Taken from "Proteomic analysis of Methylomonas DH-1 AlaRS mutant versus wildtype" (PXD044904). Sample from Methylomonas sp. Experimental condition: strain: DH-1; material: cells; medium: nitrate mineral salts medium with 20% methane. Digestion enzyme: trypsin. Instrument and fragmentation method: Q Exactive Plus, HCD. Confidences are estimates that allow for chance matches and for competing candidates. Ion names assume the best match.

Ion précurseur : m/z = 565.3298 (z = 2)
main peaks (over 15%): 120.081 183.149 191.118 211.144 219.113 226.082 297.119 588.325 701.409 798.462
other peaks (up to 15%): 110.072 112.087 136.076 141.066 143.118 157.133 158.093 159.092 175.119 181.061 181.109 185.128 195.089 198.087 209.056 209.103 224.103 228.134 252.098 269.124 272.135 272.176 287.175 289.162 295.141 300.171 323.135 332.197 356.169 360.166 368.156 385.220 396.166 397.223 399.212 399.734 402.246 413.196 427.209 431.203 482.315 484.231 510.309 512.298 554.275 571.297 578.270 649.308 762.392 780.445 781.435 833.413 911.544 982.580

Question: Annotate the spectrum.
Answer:
175.119 → y1
289.162 → y2
402.246 → y3
588.325 → y4
701.409 → y5
798.462 → y6
399.734 → y6^2
911.544 → y7
982.580 → y8
219.113 → b2
332.197 → b3
158.093 → y1-NH3
272.135 → y2-NH3
385.220 → y3-NH3
571.297 → y4-NH3
781.435 → y6-NH3
191.118 → a2
157.133 → internal AL-CO
183.149 → internal LP-CO
185.128 → internal AL
211.144 → internal LP
228.134 → internal LN
272.176 → internal LW-CO
300.171 → internal LW
397.223 → internal PLW
510.309 → internal LPLW
112.087 → imm. R-NH3
120.081 → imm. F
159.092 → imm. W

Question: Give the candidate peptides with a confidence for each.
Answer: FALPLWLNR (prob. 0.99)

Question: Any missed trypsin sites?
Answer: No missed sites.

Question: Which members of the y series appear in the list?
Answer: y1, y2, y3, y4, y5, y6, y7 and y8.

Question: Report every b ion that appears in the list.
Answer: b2 and b3.